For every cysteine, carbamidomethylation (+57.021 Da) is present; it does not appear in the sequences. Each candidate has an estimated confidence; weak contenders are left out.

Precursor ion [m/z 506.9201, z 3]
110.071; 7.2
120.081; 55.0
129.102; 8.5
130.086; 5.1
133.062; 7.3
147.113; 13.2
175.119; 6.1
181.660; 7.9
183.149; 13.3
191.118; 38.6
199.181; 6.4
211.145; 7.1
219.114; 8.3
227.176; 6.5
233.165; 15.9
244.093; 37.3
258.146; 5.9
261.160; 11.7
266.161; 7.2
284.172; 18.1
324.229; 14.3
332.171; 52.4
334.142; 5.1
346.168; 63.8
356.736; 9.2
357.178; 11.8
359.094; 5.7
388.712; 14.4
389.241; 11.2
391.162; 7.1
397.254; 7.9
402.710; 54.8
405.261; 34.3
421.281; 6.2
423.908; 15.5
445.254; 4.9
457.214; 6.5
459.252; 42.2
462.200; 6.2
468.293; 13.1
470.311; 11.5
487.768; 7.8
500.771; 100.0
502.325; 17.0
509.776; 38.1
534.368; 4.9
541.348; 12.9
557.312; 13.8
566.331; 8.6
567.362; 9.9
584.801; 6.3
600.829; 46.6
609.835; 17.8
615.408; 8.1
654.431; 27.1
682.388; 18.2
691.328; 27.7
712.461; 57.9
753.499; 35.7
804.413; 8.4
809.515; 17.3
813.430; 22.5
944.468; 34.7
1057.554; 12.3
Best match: AFDQIMMDVALHK
Conf.: firm
Could also be: n/a
PTMs: none; Molecular formula: C67H107N17O19S2; Calculated mass: 1517.7371 Da; Intensity explained: 26%; Cleavages seen: 11 of 12; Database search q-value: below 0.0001; Observed mass: 1517.738 Da
Fragment annotation:
  110.071 immonium H
  120.081 immonium F
  129.102 y1-18
  130.086 y1-17
  147.113 y1
  191.118 a2
  219.114 b2
  266.161 y2-18
  284.172 y2
  334.142 b3
  357.178 DQI internal
  391.162 FDQ internal
  397.254 y3
  462.200 b4
  468.293 y4
  567.362 y5
  584.801 y10-17^2+
  682.388 y6
  813.430 y7
  944.468 y8
  1057.554 y9
Further peaks fit a co-eluting peptide: GRENPHILTLSPPILLEK, 4+, precursor 507.55. Ions: y3 389.241, b4 457.214, y4 502.325, y5 615.408, b6 691.328, y6 712.461, b7 804.413, y7 809.515

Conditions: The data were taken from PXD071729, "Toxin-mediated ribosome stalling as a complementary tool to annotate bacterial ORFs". The sample was sourced from Mycobacterium tuberculosis H37Rv. Digested with trypsin. Source instrument: Orbitrap Eclipse.